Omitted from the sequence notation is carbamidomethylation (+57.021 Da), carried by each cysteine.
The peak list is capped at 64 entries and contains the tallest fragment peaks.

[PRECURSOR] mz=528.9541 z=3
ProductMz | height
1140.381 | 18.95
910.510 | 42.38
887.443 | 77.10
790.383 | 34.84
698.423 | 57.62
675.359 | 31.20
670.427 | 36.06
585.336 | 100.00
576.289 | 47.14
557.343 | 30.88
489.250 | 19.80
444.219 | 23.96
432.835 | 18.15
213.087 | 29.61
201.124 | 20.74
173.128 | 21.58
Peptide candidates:
  ERISVLPDVSWQR (99%)
Modifications: none
Molecular formula: C70H113N21O21
Monoisotopic mass: 1583.8420 Da
Mass error: -1.0 ppm
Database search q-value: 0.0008
From protein: Uncharacterized protein (RvY_10577-1, A0A1D1VD79)
Precursor neutral mass: 1583.840 Da
Identified fragments: y3 489.25 | y4 576.29 | y5 675.36 | y6 790.38 | y7 887.44 | y7²⁺ 444.22 | b5 585.34 | b6 698.42 | b8 910.51 | a5 557.34 | a6 670.43 | int. IS-CO 173.13 | int. IS 201.12 | int. PD 213.09

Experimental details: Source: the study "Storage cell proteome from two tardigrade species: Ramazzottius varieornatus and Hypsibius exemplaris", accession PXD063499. Species listed for the study: Ramazzottius varieornatus and Hypsibius exemplaris. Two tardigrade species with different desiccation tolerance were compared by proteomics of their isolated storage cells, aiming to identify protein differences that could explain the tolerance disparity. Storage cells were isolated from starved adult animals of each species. Experimental condition: material: storage cells; treatment: starved 48 h. Protease: trypsin. Acquired on Orbitrap Exploris 480 with HCD.